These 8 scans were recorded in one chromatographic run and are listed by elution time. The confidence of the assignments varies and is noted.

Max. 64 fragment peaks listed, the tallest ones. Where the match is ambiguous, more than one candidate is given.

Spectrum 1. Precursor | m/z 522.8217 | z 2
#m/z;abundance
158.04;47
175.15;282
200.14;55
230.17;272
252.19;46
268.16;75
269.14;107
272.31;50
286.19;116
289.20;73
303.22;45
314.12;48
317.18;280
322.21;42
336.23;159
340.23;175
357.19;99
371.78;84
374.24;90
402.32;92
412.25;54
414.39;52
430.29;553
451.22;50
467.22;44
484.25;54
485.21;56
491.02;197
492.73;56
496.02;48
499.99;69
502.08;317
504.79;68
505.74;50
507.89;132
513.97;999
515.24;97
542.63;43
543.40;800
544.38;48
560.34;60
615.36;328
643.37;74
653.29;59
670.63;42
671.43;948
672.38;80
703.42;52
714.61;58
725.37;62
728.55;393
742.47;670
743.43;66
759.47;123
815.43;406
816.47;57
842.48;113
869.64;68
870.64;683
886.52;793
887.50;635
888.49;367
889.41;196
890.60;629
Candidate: [+229.1629]-SLIQAQR (confidence 99%)
Mods: a TMT 6/10/11-plex tag on the N-terminus | Source protein: 6-phosphogluconate dehydrogenase, decarboxylating (PGD, P52209) | Cleavage: one end was not made by the enzyme | Residues the ladder does not order: none
Annotated peaks:
175.15  y_1
303.22  y_2
374.24  y_3
502.08  y_4
615.36  y_5
728.55  y_6
317.18  b_1
430.29  b_2
543.40  b_3
671.43  b_4
742.47  b_5
870.64  b_6
158.04  y_1-NH3
286.19  y_2-NH3
357.19  y_3-NH3
484.25  y_4-H2O
485.21  y_4-NH3
412.25  b_2-H2O
725.37  b_5-NH3
289.20  a_1
402.32  a_2
515.24  a_3
513.97  prec-H2O 2+
544.38  b_3 isotope
672.38  b_4 isotope
743.43  b_5 isotope

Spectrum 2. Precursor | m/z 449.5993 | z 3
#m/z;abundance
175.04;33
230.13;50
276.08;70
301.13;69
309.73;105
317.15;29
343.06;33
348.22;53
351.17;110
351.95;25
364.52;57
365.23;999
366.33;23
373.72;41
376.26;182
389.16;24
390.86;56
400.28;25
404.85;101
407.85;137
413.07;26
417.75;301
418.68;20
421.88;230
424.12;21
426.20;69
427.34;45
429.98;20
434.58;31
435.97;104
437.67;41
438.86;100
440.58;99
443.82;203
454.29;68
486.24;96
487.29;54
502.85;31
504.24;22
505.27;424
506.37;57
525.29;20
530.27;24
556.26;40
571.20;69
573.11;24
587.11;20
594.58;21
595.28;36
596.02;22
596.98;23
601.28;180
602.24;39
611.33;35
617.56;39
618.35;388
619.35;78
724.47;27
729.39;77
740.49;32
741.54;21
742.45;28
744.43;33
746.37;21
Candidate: [+229.1629]-SHFQIEK[+229.1629] (confidence 99%)
Mods: a TMT 6/10/11-plex tag on the N-terminus and a TMT 6/10/11-plex tag on K7 | Source protein: Aldo-keto reductase family 1 member B10 (AKR1B10, O60218) | Cleavage: one end was not made by the enzyme | Residues the ladder does not order: none
Annotated peaks:
376.26  y_1
505.27  y_2
618.35  y_3
309.73  y_3 2+
746.37  y_4
373.72  y_4 2+
317.15  b_1
454.29  b_2
601.28  b_3
729.39  b_4
365.23  b_4 2+
421.88  b_5 2+
486.24  b_6 2+
426.20  a_2
443.82  prec-H2O 3+
506.37  y_2 isotope
602.24  b_3 isotope
619.35  y_3 isotope

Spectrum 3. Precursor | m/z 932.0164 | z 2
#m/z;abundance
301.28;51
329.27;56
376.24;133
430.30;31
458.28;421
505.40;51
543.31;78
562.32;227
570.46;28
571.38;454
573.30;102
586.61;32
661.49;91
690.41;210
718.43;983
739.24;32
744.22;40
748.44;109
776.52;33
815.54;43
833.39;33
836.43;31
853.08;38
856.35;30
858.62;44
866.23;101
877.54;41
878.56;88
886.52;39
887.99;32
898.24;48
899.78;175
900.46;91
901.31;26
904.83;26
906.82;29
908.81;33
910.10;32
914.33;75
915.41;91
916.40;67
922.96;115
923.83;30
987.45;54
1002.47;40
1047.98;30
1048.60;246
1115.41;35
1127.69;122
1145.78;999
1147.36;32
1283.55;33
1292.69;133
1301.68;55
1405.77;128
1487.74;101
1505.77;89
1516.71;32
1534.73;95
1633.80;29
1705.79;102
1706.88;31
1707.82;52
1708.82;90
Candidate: [+229.1629]-VELFPN[+0.9840]GQSVGEK[+229.1629] (confidence 95%)
Mods: a TMT 6/10/11-plex tag on the N-terminus, deamidation on N6 and a TMT 6/10/11-plex tag on K13 | Source protein: Pulmonary surfactant-associated protein D (SFTPD, P35247) | Residues the ladder does not order: N6-G7
Annotated peaks:
376.24  y_1
505.40  y_2
562.32  y_3
661.49  y_4
748.44  y_5
1048.60  y_8
1145.78  y_9
573.30  y_9 2+
1292.69  y_10
1405.77  y_11
1534.73  y_12
329.27  b_1
458.28  b_2
571.38  b_3
718.43  b_4
815.54  b_5
987.45  b_7
1301.68  b_10
1487.74  b_12
858.62  y_6-H2O
1127.69  y_9-H2O
1516.71  y_12-H2O
301.28  a_1
430.30  a_2
543.31  a_3
690.41  a_4
922.96  prec-H2O 2+

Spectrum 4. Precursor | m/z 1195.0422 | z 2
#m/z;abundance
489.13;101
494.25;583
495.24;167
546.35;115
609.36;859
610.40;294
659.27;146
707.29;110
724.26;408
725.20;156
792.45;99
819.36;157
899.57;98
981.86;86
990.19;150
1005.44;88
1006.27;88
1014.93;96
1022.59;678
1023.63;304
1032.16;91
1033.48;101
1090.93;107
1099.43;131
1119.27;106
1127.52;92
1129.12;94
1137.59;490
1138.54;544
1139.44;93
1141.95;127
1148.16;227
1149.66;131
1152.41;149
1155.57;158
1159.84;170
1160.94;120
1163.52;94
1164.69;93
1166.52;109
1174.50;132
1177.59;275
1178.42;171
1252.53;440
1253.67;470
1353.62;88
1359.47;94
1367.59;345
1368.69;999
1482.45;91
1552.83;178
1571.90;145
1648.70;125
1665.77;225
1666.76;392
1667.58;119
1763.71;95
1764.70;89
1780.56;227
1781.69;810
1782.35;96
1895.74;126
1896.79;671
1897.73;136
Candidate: [+229.1629]-VC[+57.0215]GLC[+57.0215]GNFDDNAIN[+0.9840]DFATR (confidence 99%)
Mods: a TMT 6/10/11-plex tag on the N-terminus, carbamidomethylation on C2, carbamidomethylation on C5 and deamidation on N14 | Source protein: Mucin-5B (MUC5B, Q9HC84) | Residues the ladder does not order: V1-C2, G6-F8, N11-I13, F16-R19
Annotated peaks:
494.25  y_4
609.36  y_5
724.26  y_6
1022.59  y_9
1252.53  y_11
489.13  b_2
546.35  b_3
659.27  b_4
819.36  b_5
1367.59  b_10
1665.77  b_13
1895.74  b_15
707.29  y_6-NH3
1005.44  y_9-NH3
1648.70  b_13-NH3
1763.71  b_14-NH3
1137.59  y_10 or b_8
495.24  y_4 isotope
610.40  y_5 isotope
725.20  y_6 isotope
1023.63  y_9 isotope
1764.70  b_14-NH3 isotope

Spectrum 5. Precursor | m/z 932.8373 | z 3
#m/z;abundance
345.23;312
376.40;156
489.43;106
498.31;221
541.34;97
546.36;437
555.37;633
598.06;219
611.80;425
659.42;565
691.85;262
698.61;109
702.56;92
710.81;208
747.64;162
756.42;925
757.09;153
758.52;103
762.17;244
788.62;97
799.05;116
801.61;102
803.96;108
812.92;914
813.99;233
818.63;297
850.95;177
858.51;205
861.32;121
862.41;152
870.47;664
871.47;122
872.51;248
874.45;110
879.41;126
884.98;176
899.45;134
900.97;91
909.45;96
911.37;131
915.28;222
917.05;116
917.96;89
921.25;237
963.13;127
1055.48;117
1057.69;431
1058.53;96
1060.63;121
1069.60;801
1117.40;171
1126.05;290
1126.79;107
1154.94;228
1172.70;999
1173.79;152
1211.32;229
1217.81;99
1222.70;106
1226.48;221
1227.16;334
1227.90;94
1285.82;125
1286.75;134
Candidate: [+229.1629]-N[+0.9840]GLLTEHNIC[+57.0215]EIN[+0.9840]GQNVIGLK[+229.1629] (confidence 90%)
Mods: a TMT 6/10/11-plex tag on the N-terminus, deamidation on N1, carbamidomethylation on C10, deamidation on N13 and a TMT 6/10/11-plex tag on K21 | Source protein: Syntenin-1 (SDCBP, O00560) | Residues the ladder does not order: G2-E6, H7-N8, G14-Q15
Annotated peaks:
376.40  y_1
489.43  y_2
546.36  y_3
659.42  y_4
758.52  y_5
872.51  y_6
1057.69  y_8
1172.70  y_9
1285.82  y_10
345.23  b_1
858.51  b_6
555.37  b_8 2+
1222.70  b_9
611.80  b_9 2+
691.85  b_10 2+
756.42  b_11 2+
812.92  b_12 2+
870.47  b_13 2+
963.13  b_15 2+
1069.60  b_17 2+
1126.05  b_18 2+
1211.32  b_20 2+
803.96  b_12-H2O 2+
1060.63  b_17-H2O 2+
498.31  b_3-NH3 or b_7 2+
1058.53  y_8 isotope
1173.79  y_9 isotope

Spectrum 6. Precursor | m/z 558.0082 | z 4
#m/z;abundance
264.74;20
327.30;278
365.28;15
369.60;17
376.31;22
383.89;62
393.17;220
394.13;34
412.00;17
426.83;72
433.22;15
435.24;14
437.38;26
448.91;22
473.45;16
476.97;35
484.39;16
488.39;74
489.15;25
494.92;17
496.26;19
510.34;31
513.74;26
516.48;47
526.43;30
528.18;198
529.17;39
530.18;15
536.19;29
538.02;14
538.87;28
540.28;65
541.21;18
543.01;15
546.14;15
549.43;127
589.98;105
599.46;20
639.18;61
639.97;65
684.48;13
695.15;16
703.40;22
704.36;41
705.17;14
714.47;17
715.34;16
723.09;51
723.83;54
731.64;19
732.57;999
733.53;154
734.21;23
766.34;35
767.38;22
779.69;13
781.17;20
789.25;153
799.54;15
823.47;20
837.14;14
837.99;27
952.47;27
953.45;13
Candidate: [+229.1629]-YYPLGEVFYPGPEC[+57.0215]ER, carrying an aluminium ion in place of three protons (+23.958 Da) at an undetermined site (confidence 90%)
Source protein: IgGFc-binding protein (FCGBP, Q9Y6R7)
Annotated peaks:
589.98  y_9 2+
639.18  y_10 2+
732.57  y_12 2+
789.25  y_13 2+
393.17  b_1
327.30  b_3 2+
766.34  b_4
952.47  b_6
528.18  a_2
394.13  b_1 isotope
767.38  b_4 isotope
953.45  b_6 isotope

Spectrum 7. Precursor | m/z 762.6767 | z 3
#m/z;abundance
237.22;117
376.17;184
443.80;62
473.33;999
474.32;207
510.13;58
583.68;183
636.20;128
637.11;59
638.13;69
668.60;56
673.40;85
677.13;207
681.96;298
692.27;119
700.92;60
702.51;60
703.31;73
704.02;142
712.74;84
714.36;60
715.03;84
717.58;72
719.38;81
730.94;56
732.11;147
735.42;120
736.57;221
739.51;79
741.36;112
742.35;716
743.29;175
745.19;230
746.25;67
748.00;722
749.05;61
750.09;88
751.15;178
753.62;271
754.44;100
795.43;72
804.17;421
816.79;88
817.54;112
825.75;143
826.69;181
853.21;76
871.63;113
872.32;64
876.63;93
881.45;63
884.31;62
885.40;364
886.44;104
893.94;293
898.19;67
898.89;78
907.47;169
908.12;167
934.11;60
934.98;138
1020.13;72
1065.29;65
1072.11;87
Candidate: [+229.1629]-C[+57.0215]QWTEWFDEDYPK[+229.1629], carrying an aluminium ion in place of three protons (+23.958 Da) at an undetermined site (confidence 90%)
Source protein: Mucin-5B (MUC5B, Q9HC84)
Annotated peaks:
376.17  y_1
473.33  y_2
237.22  y_2 2+
636.20  y_3
751.15  y_4
510.13  y_6 2+
583.68  y_7 2+
677.13  y_8 2+
741.36  y_9 2+
704.02  b_3
934.11  b_5
825.75  b_10 2+
907.47  b_11 2+
816.79  b_10-H2O 2+
898.19  b_11-H2O 2+
474.32  y_2 isotope
637.11  y_3 isotope

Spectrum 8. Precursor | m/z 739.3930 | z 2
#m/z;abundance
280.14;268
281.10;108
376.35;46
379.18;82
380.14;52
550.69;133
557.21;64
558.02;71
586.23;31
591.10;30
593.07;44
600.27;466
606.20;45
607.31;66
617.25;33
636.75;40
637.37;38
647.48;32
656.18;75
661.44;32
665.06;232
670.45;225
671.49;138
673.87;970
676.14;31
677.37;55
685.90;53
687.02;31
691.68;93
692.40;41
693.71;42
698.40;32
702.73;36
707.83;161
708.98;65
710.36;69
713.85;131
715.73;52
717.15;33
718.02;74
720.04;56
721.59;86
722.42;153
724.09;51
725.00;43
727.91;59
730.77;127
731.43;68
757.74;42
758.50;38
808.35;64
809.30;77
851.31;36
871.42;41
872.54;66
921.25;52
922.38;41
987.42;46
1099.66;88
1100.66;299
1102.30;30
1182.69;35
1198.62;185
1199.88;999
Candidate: [+229.1629]-LDVLSNDLVM[+15.9949]N (confidence 65%)
Annotated peaks:
280.14  y_2
379.18  y_3
607.31  y_5
808.35  y_7
670.45  b_4
1099.66  b_8
1198.62  b_9

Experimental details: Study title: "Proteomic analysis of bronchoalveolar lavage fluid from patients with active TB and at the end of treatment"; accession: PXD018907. Material from Homo sapiens was analysed. Exploratory study of the host proteome in bronchoalveolar lavage fluid supernatant from tuberculosis patients, comparing active pretreatment TB cases with clinically cured patients at the end of standard 6-month therapy (one of whom later relapsed). All ten patient samples were multiplexed in a single TMT 10-plex set and fractionated into 10 fractions before LC-MS. The sample: material: bronchoalveolar lavage fluid supernatant; mixed groups: active TB pretreatment and end of treatment in one TMT set; extract: albumin and IgG depleted, C18 StageTip fractionated peptides; fraction: fraction 4. Digestion protease: trypsin. Acquisition details: instrument Orbitrap Fusion Lumos, fragmentation CID. Fragment tolerance: 0.5 m/z.